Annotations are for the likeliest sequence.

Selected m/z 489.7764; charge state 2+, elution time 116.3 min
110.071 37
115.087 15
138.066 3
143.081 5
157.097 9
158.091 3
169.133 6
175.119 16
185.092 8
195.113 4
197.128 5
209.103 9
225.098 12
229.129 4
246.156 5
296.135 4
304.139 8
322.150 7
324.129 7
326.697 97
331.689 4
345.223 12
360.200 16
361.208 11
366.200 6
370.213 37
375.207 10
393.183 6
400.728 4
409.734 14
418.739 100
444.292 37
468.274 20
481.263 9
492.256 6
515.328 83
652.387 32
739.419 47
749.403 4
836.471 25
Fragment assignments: {"110.071": "immonium H", "115.087": "a1", "143.081": "b1", "157.097": "internal PS-CO", "158.091": "y1-NH3", "175.119": "y1", "185.092": "internal PS", "209.103": "internal HA", "225.098": "internal SH", "229.129": "y2-NH3", "246.156": "y2", "296.135": "internal SHA", "304.139": "internal PSH-H2O", "322.150": "internal PSH", "326.697": "y6++", "345.223": "y3", "361.208": "y7-H2O++", "370.213": "y7++", "409.734": "y8-H2O++", "418.739": "y8++", "444.292": "y4", "481.263": "precursor-NH3++", "492.256": "internal PSHAV", "515.328": "y5", "652.387": "y6", "739.419": "y7", "836.471": "y8"}
Candidate sequences:
1) [Carbamyl]-VPSHAVVAR [fairly confident, 90%]
Modified residues: carbamylation on the N-terminus | Calculated monoisotopic mass: 977.5407 Da | Observed mass: 977.538 Da

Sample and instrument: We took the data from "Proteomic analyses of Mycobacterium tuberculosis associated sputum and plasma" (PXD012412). The study's record names Mycobacterium tuberculosis and Homo sapiens. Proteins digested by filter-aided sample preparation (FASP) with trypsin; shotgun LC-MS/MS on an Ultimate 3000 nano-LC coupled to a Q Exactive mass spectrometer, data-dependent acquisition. The sample: extract: FASP tryptic digest. Proteolytic enzyme: trypsin. Setup: Q Exactive, HCD.